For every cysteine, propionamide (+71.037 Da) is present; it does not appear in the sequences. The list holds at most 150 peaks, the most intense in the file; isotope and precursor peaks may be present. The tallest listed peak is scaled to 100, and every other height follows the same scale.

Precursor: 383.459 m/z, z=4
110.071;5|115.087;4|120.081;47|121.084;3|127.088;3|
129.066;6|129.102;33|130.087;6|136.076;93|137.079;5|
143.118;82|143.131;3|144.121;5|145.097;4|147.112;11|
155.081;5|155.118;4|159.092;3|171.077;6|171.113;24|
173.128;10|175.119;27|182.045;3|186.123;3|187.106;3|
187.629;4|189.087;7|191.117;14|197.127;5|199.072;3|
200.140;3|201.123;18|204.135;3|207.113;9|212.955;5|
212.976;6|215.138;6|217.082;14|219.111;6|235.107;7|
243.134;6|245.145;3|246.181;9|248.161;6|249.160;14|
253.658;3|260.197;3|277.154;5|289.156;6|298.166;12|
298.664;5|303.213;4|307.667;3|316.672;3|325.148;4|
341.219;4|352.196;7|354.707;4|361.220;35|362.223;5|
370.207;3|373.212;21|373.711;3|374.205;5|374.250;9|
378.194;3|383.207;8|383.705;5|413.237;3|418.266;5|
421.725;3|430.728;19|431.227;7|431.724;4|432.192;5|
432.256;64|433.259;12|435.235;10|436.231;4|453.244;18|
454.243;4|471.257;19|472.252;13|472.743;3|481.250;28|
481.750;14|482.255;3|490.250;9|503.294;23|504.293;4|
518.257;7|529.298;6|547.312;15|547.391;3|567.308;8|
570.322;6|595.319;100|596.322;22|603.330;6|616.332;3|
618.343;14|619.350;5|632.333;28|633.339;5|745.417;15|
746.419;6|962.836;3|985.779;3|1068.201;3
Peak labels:
| m/z | ion |
|---|---|
| 175.119 | y1 |
| 303.213 | y2 |
| 374.250 | y3 |
| 187.629 | y3++ |
| 503.294 | y4 |
| 632.333 | y5 |
| 316.672 | y5++ |
| 745.417 | y6 |
| 373.212 | y6++ |
| 430.728 | y7++ |
| 481.250 | y8++ |
| 186.123 | b2 |
| 370.207 | b4 |
| 471.257 | b5 |
| 570.322 | b6 |
| 307.667 | y5-H2O++ |
| 421.725 | y7-H2O++ |
| 352.196 | b4-H2O |
| 453.244 | b5-H2O |
| 277.154 | b6-NH3++ |
| 373.711 | y6++ iso1 |
| 431.227 | y7++ iso1 |
| 431.724 | y7++ iso2 |
| 454.243 | b5-H2O iso1 |
| 481.750 | y8++ iso1 |
| 482.255 | y8++ iso2 |
| 504.293 | y4 iso1 |
| 633.339 | y5 iso1 |
| 746.419 | y6 iso1 |
ID: KGPSTVTDLEEAKR
How sure: 99%
Theoretical neutral mass: 1529.8049 Da
Matched intensity: 24%
Cleavages seen: 11 of 13
Protein: AP-2 complex subunit alpha-2 (AP2A2, Q0VCK5)
Protein positions: 620-633
Taxon: Bos taurus
Order not fixed by the main ion series: K1-G2, P3-S4

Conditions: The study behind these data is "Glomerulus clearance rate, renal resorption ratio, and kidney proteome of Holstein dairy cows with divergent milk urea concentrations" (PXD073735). The sample was sourced from Bos taurus. Conditions of this sample: strain: German Holstein; material: kidney cortex and medulla; medium: total mixed ration, 15% crude protein. Digestion of the proteins employed trypsin. Data acquired on Q Exactive HF.